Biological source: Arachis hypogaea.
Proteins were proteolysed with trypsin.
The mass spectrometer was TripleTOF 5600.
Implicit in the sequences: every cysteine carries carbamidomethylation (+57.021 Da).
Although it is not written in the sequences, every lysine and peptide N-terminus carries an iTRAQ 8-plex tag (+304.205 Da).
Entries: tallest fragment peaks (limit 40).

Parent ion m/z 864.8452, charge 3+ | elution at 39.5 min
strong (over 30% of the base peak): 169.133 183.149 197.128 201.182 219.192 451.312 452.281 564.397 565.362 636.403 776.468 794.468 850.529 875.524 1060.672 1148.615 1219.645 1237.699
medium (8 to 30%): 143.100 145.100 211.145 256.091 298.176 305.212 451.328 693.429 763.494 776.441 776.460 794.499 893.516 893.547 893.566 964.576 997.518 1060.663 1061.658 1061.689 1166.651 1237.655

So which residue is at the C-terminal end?
K, lysine.

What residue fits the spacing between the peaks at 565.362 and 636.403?
Difference 71.041, in line with alanine (A) (residue mass 71.037).

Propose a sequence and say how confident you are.
FIAGTVADSAPVVPISAQLK
Confidence in the match: near certain

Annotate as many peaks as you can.
* 452.281 = b1+
* 197.128 = internal PV
* 451.312 = y1+
* 169.133 = internal PV-CO
* 565.362 = b2+
* 794.468 = b5+
* 850.529 = y5+
* 636.403 = b3+
* 183.149 = internal PI-CO
* 1219.645 = b10-H2O+
* 875.524 = b6-H2O+
* 1148.615 = b9-H2O+
* 564.397 = y2+
* 893.547 = b6+
* 1061.658 = y7+ M+1
* 1237.655 = b10+
* 1166.651 = b9+
* 305.212 = intact tag
* 693.429 = b4+
* 776.460 = b5-H2O+
* 1060.663 = y7+
* 298.176 = internal PIS
* 964.576 = b7+
* 211.145 = internal PI
* 763.494 = y4+

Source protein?
protein-synthesizing GTPase (Ahy_A03g010985, A0A445DP66), residues 202 to 221.

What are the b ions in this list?
b1, b2, b3, b4, b5, b6, b7, b9 and b10.